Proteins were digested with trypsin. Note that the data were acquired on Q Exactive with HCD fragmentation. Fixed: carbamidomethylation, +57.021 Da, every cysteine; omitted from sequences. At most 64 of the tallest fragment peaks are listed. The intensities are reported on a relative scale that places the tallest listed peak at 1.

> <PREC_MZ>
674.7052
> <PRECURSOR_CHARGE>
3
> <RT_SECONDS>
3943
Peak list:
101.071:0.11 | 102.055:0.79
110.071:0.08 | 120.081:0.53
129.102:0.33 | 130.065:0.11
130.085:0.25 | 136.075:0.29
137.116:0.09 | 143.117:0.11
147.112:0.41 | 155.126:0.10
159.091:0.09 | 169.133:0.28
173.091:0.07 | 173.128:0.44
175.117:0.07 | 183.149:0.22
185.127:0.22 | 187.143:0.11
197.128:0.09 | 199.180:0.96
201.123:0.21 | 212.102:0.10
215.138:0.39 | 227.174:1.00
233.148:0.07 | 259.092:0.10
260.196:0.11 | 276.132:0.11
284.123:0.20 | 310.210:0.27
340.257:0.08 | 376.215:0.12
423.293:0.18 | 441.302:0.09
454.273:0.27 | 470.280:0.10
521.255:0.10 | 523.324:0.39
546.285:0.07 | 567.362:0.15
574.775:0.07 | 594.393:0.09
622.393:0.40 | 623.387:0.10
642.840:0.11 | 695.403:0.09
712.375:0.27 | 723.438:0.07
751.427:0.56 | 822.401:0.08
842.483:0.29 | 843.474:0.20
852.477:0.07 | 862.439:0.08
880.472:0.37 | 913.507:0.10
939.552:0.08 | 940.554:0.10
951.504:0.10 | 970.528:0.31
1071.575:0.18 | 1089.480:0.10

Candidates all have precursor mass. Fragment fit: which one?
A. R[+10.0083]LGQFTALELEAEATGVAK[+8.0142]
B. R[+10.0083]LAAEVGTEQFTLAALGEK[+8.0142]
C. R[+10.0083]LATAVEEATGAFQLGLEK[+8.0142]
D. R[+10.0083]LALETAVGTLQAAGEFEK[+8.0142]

Choice C, R[+10.0083]LATAVEEATGAFQLGLEK[+8.0142].

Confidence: 0.99
Annotation: immonium Q at 101.07 | immonium E at 102.06 | immonium F at 120.08 | y1-H2O at 137.12 | y1 at 155.13 | GAF internal at 276.13 | b7++ at 376.22 | y4 at 454.27 | b5 at 523.32 | b11-H2O++ at 546.29 | y5 at 567.36 | a6 at 594.39 | b6 at 622.39 | y6 at 695.40 | a7 at 723.44 | b7 at 751.43 | y7 at 842.48 | a8 at 852.48 | b8 at 880.47 | y8 at 913.51 | b9 at 951.50 | y9 at 970.53 | y10 at 1071.58